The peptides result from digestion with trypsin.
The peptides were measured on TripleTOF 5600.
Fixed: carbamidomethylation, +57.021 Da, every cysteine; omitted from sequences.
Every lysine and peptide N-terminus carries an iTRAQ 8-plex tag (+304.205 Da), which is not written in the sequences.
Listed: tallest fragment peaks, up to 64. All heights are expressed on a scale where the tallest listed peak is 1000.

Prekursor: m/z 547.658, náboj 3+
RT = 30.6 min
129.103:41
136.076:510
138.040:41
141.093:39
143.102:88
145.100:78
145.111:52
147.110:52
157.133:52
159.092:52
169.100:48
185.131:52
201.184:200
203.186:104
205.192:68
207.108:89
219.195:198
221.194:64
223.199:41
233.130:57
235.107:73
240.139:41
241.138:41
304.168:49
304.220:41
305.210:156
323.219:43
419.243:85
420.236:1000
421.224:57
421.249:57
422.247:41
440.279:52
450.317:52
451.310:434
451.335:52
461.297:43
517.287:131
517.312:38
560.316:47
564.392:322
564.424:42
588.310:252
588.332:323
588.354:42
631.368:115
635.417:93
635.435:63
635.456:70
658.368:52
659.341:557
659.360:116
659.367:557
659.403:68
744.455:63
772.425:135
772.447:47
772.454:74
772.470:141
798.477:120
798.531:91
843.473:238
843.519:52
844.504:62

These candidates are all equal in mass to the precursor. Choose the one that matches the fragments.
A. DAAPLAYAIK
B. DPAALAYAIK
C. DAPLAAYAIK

B, namely DPAALAYAIK. b and y ions matched to peaks: 7 for A, 9 for B and 7 for C.

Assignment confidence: almost certain
Matched peaks: 451.310 [y1] | 564.392 [y2] | 635.435 [y3] | 420.236 [b1] | 517.287 [b2] | 588.332 [b3] | 659.367 [b4] | 772.447 [b5] | 843.473 [b6] | 631.368 [a4] | 744.455 [a5] | 235.107 [AY internal] | 136.076 [imm(Y)] | 305.210 [intact tag]